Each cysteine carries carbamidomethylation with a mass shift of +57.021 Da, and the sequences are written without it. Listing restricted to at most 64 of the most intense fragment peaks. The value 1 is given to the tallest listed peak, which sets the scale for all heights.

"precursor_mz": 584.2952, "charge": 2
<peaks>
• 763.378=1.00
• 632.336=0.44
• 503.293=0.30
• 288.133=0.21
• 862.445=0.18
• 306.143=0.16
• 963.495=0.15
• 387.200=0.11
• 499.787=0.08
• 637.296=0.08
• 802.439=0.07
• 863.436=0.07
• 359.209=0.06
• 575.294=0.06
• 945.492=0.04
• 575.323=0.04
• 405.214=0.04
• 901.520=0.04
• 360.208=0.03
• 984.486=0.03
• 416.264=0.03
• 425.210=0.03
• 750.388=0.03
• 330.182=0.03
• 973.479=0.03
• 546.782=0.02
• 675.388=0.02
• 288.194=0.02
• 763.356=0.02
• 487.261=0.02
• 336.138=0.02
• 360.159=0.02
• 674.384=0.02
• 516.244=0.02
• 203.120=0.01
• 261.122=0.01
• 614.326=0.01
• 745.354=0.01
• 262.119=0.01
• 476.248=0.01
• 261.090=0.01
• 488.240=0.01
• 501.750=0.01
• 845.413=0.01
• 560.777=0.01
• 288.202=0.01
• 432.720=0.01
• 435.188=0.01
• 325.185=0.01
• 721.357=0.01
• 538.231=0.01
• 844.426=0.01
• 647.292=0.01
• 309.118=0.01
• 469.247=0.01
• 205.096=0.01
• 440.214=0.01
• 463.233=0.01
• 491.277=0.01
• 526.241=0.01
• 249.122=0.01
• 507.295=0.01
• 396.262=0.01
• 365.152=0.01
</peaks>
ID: GFTVMESQLR [confident, 99%]
Chemical formula: C50H82N14O16S | Explained intensity: 75% | Protein match: Uncharacterized isomerase CC_3221 (CC_3221, Q9A3I3) | Position in protein: 260-269 | Species: Caulobacter vibrioides | Neutral mass: 1166.576 Da
Interpreted peaks:
763.378  y6
632.336  y5
503.293  y4
288.133  b3-H2O
862.445  y7
306.143  b3
963.495  y8
387.200  b4-H2O
575.294  precursor-H2O 2+
945.492  y8-H2O
405.214  b4
416.264  y3
546.782  y9-H2O 2+
360.159  int. VME
614.326  y5-H2O
261.090  int. ME
845.413  y7-NH3
288.202  y2
844.426  y7-H2O
647.292  b6-H2O
205.096  b2
249.122  int. FT

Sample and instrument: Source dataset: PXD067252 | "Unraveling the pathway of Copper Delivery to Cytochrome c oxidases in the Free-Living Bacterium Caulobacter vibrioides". The sample derives from Caulobacter vibrioides NA1000. Experimental condition: strain: NA1000; material: whole cells. Proteins were proteolysed with trypsin. The instrument was timsTOF Pro.